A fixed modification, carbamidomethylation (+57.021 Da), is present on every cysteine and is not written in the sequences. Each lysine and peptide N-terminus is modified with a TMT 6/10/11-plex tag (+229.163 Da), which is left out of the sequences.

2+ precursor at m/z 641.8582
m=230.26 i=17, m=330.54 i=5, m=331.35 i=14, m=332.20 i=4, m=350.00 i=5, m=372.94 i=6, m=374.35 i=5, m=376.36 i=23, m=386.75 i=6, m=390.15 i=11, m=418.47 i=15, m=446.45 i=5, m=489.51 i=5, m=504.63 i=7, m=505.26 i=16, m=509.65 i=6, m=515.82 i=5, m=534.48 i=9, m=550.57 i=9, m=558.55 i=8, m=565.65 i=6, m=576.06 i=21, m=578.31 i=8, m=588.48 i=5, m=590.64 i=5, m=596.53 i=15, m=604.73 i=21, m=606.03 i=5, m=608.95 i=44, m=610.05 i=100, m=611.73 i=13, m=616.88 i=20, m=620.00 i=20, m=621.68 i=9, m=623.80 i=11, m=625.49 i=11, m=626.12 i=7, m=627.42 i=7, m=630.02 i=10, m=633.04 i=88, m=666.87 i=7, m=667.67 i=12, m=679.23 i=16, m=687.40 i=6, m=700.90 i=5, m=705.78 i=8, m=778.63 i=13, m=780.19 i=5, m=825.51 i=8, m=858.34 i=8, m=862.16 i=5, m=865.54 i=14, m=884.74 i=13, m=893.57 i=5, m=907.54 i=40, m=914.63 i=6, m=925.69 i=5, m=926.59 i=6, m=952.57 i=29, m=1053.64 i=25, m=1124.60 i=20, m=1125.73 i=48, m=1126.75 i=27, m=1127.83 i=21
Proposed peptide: TSCTVEK
Confidence: 99%
PTMs: only the fixed ones | Formula: C48[13C]8H97N11[15N]2O18S | Error: +1.1 ppm | Peptide ends: one end was not made by the enzyme | Residues whose order the peaks leave open: none
Ion assignments: {"precursor-H2O^2": 633.04, "b6": 907.54, "y6": 952.57, "y1": 376.36, "b4": 679.23, "y2": 505.26, "b2": 418.47, "y5": 865.54, "b1": 331.35, "b5": 778.63, "a2": 390.15, "a3": 550.57, "b3": 578.31, "y4-H2O": 687.40}

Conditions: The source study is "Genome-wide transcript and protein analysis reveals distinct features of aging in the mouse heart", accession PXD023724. This sample is of Mus musculus origin. The sample: strain: Diversity Outbred; material: heart; mixed in run: 10 mice of ages 6, 12 and 18 months, both sexes. Proteins were cut into peptides with trypsin. Fragment spectra were generated by CID and measured on Orbitrap Fusion. Fragment m/z values are accurate only to about 0.5.